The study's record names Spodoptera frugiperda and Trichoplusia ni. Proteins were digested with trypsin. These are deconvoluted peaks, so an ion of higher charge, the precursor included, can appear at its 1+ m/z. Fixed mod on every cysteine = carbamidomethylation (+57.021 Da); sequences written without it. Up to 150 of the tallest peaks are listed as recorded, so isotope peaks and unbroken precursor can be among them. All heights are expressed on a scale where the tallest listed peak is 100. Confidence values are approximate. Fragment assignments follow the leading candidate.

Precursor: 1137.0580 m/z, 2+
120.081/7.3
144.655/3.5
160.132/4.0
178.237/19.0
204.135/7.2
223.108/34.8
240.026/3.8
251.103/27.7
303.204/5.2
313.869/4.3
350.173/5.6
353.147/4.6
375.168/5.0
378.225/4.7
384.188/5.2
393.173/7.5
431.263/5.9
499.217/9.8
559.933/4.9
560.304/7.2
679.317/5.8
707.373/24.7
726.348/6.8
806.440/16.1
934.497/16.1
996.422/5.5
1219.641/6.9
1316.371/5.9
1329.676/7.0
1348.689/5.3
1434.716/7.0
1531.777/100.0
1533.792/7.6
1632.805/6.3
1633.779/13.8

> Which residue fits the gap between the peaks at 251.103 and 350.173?
The gap equals 99.070 and corresponds to valine (V), which has a residue mass of 99.068.

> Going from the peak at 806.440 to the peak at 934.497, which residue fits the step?
The spacing of 128.057 matches glutamine (Q), whose residue mass is 128.059.

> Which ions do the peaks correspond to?
- y2, 204.135
- y3, 303.204
- y4, 431.263
- y5, 560.304
- y6, 707.373
- y7, 806.440
- y8, 934.497
- y11, 1219.641
- y13, 1434.716
- y14, 1531.777
- y15, 1632.805
- b2, 251.103
- b3, 350.173
- y12-H2O, 1329.676
- a2, 223.108
- internal PSQA, 384.188
- internal PSQAD, 499.217
- immonium F, 120.081

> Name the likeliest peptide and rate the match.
{"SYVSGFTPSQADVQVFEQVGK": "99%"}

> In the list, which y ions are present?
y2, y3, y4, y5, y6, y7, y8, y11, y13, y14 and y15.

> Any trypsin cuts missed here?
None present.

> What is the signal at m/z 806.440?
That's y7 at m/z 806.440, in other words the last 7 residues (VFEQVGK), charge 1+.

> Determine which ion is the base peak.
The signal at m/z 1531.777 corresponds to y14, namely the last 14 residues (PSQADVQVFEQVGK), charge 1+.